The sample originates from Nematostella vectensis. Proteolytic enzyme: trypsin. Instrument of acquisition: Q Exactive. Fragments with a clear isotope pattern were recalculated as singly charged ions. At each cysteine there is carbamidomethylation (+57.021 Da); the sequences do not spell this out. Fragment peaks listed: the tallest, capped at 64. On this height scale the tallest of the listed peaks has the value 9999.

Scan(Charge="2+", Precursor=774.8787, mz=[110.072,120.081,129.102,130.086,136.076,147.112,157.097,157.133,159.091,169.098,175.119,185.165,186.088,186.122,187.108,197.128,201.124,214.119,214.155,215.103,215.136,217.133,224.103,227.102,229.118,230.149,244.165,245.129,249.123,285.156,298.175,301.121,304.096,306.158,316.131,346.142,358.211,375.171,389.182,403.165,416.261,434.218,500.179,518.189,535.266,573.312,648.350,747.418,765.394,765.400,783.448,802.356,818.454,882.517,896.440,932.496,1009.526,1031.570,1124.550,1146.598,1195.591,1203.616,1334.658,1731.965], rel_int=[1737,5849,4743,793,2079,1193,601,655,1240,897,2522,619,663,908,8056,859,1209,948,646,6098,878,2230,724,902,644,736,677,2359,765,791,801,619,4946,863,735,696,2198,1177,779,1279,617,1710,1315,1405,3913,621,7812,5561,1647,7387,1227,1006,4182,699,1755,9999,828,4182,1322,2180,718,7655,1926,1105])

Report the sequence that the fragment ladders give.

For the precursor at m/z 774.8787 in charge state 2+, the neutral mass is 1547.743 Da.

Starting from water plus a proton (19.018), the y series reads from the C-terminus:
y1 175.119: +156.101 = R
y2 306.158: +131.039 = M
y3 434.218: +128.060 = Q
y4 535.266: +101.048 = T
y5 648.350: +113.084 = L/I
y6 747.418: +99.068 = V
y7 818.454: +71.036 = A
y8 932.496: +114.042 = N
y9 1031.570: +99.074 = V
y10 1146.598: +115.028 = D
y11 1203.616: +57.018 = G
y12 1334.658: +131.042 = M
From the final y ion to the whole peptide (MH+): 214.09 = a gap that could be D + V

We read the b series from the N-terminus, starting from a proton (1.007):
b2 215.103: +214.096 = a gap that could be D + V
b3 346.142: +131.039 = M
b4 403.165: +57.023 = G
b5 518.189: +115.024 = D

Reading, N- to C-terminus: [214.096]MGDVNAVLTQMR (unresolved stretches are given as masses). Each L may be isoleucine.

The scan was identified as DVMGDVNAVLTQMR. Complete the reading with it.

DV weighs 214.095, for the gap of 214.096.
Calculated mass 1547.744 Da; observed 1547.743 Da.

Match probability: 0.99
Labelled peaks:
y1 175.119
y2 306.158
y3 434.218
y4 535.266
y5 648.350
y6 747.418
y7 818.454
y8 932.496
y9 1031.570
y10 1146.598
y11 1203.616
y12 1334.658
b2 215.103
b3 346.142
b4 403.165
b5 518.189
b5-H2O 500.179
a2 187.108
a4 375.171
internal NA 186.088
internal VN-CO 186.122
internal VN 214.119
internal VNA 285.156
internal MGD 304.096